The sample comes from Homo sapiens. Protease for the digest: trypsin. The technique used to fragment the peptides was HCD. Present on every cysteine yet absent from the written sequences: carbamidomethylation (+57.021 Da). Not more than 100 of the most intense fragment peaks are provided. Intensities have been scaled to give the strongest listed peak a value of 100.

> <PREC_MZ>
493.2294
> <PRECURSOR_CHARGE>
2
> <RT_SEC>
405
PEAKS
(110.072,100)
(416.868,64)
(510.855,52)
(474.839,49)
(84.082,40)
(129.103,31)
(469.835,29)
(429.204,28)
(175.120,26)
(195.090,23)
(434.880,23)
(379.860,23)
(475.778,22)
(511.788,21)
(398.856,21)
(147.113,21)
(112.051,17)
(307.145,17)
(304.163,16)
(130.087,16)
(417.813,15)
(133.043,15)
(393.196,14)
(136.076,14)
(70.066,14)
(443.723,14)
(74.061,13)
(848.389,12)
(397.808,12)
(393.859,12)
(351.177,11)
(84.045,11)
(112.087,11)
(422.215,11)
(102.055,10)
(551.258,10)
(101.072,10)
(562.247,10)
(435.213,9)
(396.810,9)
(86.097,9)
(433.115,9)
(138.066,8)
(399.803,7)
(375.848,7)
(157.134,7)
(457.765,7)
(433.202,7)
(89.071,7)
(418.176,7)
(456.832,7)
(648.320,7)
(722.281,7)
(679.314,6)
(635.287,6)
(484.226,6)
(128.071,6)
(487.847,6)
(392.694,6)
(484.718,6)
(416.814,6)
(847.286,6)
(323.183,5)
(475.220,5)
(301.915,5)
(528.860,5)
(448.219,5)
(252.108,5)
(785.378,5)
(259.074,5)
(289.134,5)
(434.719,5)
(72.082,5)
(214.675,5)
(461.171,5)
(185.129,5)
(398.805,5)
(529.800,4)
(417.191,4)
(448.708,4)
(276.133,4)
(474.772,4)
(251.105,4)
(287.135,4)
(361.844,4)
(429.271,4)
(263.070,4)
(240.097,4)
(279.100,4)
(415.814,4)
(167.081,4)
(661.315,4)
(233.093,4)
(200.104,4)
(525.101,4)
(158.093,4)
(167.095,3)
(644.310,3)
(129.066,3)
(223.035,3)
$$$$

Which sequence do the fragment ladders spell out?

A precursor at m/z 493.2294 with charge 2+ means a neutral mass of 984.444 Da.

y ladder, starting at 19.018 for water plus a proton, read from the C-terminus:
y1 147.113: +128.095 = K
y2 307.145: +160.032 = C(+57.02)
y? 635.287: +328.142 = a gap of unknown composition
y? 848.389: +213.102 = a mass that would fit N + V
Mass difference, last y ion to MH+: 137.06 = H

Here is the b series, read from the N-terminus and starting from a proton (1.007):
b2 195.090: +194.083 = a mass that would fit G + H
b3 252.108: +57.018 = G
b4 351.177: +99.069 = V
b5 422.215: +71.038 = A
b6 551.258: +129.043 = E
b7 679.314: +128.056 = Q
Delta (MH+ - H2O - last b): 288.13 = a mass that would fit C(+57.02) + K

Joining the ladders at b 195.090 and y 848.389: 57.02 = G

The matched peptide reads HGGVAEQCK and has a calculated mass of 984.445 Da.

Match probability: 99%
What each peak is:
mz,ion
147.113,y(1)
307.145,y(2)
635.287,y(5)
848.389,y(8)
195.090,b(2)
252.108,b(3)
351.177,b(4)
422.215,b(5)
551.258,b(6)
276.133,b(6)++
679.314,b(7)
129.103,y(1)-H2O
130.087,y(1)-NH3
289.134,y(2)-H2O
417.191,y(3)-H2O
418.176,y(3)-NH3
661.315,b(7)-H2O
167.095,a(2)
323.183,a(4)
484.226,prec-H2O++
484.718,prec-NH3++
72.082,immonium V
84.045,immonium E-H2O
84.082,immonium K-NH3
101.072,immonium Q
102.055,immonium E
110.072,immonium H
133.043,immonium C(cam)